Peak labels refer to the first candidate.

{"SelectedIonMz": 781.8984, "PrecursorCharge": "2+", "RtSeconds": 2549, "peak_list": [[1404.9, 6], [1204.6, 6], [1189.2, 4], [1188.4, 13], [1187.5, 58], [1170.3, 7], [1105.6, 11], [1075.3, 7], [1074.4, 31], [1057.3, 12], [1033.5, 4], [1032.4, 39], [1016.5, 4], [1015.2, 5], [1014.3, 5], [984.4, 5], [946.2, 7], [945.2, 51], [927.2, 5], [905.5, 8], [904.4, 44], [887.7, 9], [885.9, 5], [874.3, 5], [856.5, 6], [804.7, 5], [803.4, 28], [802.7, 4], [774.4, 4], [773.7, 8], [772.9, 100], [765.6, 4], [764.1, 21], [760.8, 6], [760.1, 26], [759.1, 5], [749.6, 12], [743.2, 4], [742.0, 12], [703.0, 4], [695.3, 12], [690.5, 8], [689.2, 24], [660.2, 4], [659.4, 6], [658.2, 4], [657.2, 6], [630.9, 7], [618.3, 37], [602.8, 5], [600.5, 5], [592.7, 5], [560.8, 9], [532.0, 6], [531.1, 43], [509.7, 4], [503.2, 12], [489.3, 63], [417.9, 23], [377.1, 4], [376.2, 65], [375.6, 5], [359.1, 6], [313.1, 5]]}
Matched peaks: 772.9 p-H2O++, 376.2 y1, 489.3 y2, 1187.5 b10, 945.2 b8, 904.4 y6, 531.1 b4, 1032.4 y7, 618.3 y3, 1074.4 b9, 803.4 y5, 760.1 b6, 689.2 y4, 417.9 b3, 1188.4 b10 M+1, 503.2 a4, 695.3 y10++, 1057.3 b9-NH3, 905.5 y6 M+1, 946.2 b8 M+1, 1075.3 b9 M+1, 630.9 y9++, 359.1 y1-NH3, 532.0 b4 M+1, 927.2 b8-H2O, 874.3 b7, 377.1 y1 M+1, 1033.5 y7 M+1
Rank 1: [+42.0106]-MEDIQTNAELK[+229.1629] (almost certain, 99%)
Formula: C63[13C]4H112N15[15N]O24S | Theoretical neutral mass: 1561.7861 Da | Mass error: -2.4 ppm | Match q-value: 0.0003 | Source protein: Zinc finger protein Aiolos (IKZF3, Q9UKT9) | Location: 1-11 | Protein's organism: Homo sapiens | Residues the ladder does not order: none

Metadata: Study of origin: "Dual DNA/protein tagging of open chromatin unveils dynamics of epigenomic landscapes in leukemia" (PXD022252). The sample originates from Homo sapiens. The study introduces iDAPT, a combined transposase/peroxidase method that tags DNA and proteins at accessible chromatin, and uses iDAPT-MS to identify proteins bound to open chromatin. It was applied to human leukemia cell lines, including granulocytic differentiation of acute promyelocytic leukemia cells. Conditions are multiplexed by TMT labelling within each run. Conditions of this sample: material: nuclear lysate; extract: streptavidin enrichment of biotin-tagged chromatin proteins. Digestion was done with trypsin. The mass spectrometer used was LTQ Orbitrap, with CID as the fragmentation method. Expect fragment mass errors of up to 0.5 m/z.